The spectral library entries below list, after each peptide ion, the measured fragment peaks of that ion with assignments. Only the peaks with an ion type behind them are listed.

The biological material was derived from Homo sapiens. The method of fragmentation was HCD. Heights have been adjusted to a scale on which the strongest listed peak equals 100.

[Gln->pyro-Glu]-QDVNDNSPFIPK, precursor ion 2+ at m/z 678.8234
101.108 3 immonium K
120.081 7 immonium F
129.102 19 y1-H2O
130.086 7 y1-NH3
147.113 19 y1
202.082 4 internal NS
214.119 4 internal VN
217.133 2 internal PF-CO
226.155 15 y2-H2O
227.138 2 y2-NH3
230.077 5 internal ND
244.165 100 y2
245.128 8 internal PF
298.139 8 a3
317.109 2 internal DNS
326.133 4 b3
332.160 5 internal SPF
344.120 2 internal NDN
357.250 4 y3
358.212 4 internal PFI
431.152 2 internal NDNS
440.177 3 b4
446.204 2 internal NSPF
555.204 8 b5
601.369 10 y5
669.249 2 b6
688.402 5 y6
738.269 6 b7-H2O
739.254 8 b7-NH3
756.279 20 b7
802.444 5 y7
900.448 2 y8-NH3
917.473 7 y8
983.378 2 b9-NH3
1014.489 2 y9-NH3
1031.513 3 y9
1096.457 2 b10-NH3
Confidence: 99%

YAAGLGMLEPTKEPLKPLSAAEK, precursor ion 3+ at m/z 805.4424
129.102 41 y1-H2O
130.086 12 y1-NH3
136.075 100 immonium Y
147.113 17 y1
200.102 9 internal AAG
207.112 89 a2
228.134 10 internal GLG
235.107 82 b2
243.133 11 internal LE
258.145 11 y2-H2O
276.155 10 y2
302.153 15 internal LGM
306.144 14 b3
313.186 14 internal AAGL
327.202 28 internal PTK
339.238 10 internal PLK
347.192 11 y3
363.165 27 b4
456.244 15 internal EPTK
505.262 9 y5
715.397 63 y7
754.936 52 y14++
810.450 9 y15-H2O++
810.952 12 y15-H2O++ iso1
819.456 10 y15++
843.490 10 y8
875.999 13 y16++
970.029 35 y18++
1053.629 46 y10
1055.081 12 y20++
1090.600 16 y21++
1091.103 28 y21++ iso1
1126.116 9 y22++
1182.674 15 y11
1508.865 30 y14
Confidence: 99%

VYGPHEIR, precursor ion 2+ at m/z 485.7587
110.071 5 immonium H
127.087 4 internal GP-CO
136.076 61 immonium Y
155.081 2 internal GP
158.092 1 y1-NH3
175.119 11 y1
193.097 1 internal YG-CO
207.123 1 internal PH-CO
221.091 2 internal YG
235.119 5 internal PH
235.144 47 a2
263.139 9 b2
267.109 3 internal HE
271.175 1 y2-NH3
277.656 28 y4++
288.203 25 y2
292.140 5 internal GPH
317.177 2 y5-H2O++
320.161 4 b3
326.182 30 y5++
345.687 2 y6-H2O++
346.183 1 y6-NH3++
354.692 46 y6++
362.181 1 internal HEI-H2O
364.160 2 internal PHE
380.193 1 internal HEI
399.235 1 y3-H2O
417.245 16 y3
421.182 6 internal GPHE
427.714 2 y7-NH3++
436.224 40 y7++
455.204 1 internal YGPH
476.753 1 parent-H2O++
537.278 2 y4-NH3
554.305 21 y4
634.328 1 y5-NH3
651.356 23 y5
655.320 1 a6
683.314 3 b6
690.366 2 y6-H2O
691.353 7 y6-NH3
708.378 100 y6
854.411 2 y7-NH3
871.441 26 y7
Confidence: 99%